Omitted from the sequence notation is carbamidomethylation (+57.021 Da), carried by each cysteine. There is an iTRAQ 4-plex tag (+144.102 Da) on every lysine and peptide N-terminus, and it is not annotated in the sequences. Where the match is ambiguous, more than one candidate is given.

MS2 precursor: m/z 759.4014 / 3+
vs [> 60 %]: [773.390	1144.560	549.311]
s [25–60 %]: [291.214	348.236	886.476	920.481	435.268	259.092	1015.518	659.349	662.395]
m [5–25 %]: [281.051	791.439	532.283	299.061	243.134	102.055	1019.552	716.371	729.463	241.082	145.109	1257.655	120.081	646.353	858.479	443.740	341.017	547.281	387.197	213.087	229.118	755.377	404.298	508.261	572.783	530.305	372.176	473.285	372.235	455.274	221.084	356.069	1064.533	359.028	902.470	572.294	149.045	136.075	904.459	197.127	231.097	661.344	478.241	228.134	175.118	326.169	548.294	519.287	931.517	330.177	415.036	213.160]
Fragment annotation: {"773.390": "b8", "1144.560": "b11", "549.311": "y4", "291.214": "y1", "348.236": "y2", "886.476": "b9", "920.481": "y7", "435.268": "y3", "259.092": "int. EE", "1015.518": "b10", "659.349": "b6", "662.395": "y5", "791.439": "y6", "532.283": "y4-NH3", "243.134": "int. LE", "102.055": "immonium E", "1019.552": "y8", "716.371": "b7", "241.082": "int. EE-H2O", "145.109": "whole tag", "1257.655": "b12", "858.479": "a9", "229.118": "int. VE", "755.377": "b8-H2O", "530.305": "b5", "372.176": "int. LEE", "473.285": "b4", "372.235": "b3", "455.274": "b4-H2O", "231.097": "int. EE-CO", "228.134": "int. LN", "213.160": "int. LV"}
Peptide call: VAGTGEGGLEELVEELNSGK
Chance of being right: 0.99
Also possible: none
Chemical formula: C91[13C]6H162N24[15N]2O36 | Theoretical neutral mass: 2275.1787 Da | Error: +1.6 ppm | Matched intensity: 72% | From protein: Drebrin-like protein (Dbnl, Q62418) | Location: 42-61 | Species: Mus musculus | Residues the ladder does not order: V1-G3

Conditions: Species: Mus musculus. Recorded for this sample: material: sperm; itraq mix: Cmtm4 knockout and wild type. Proteolysis was carried out with trypsin. The data come from Q Exactive.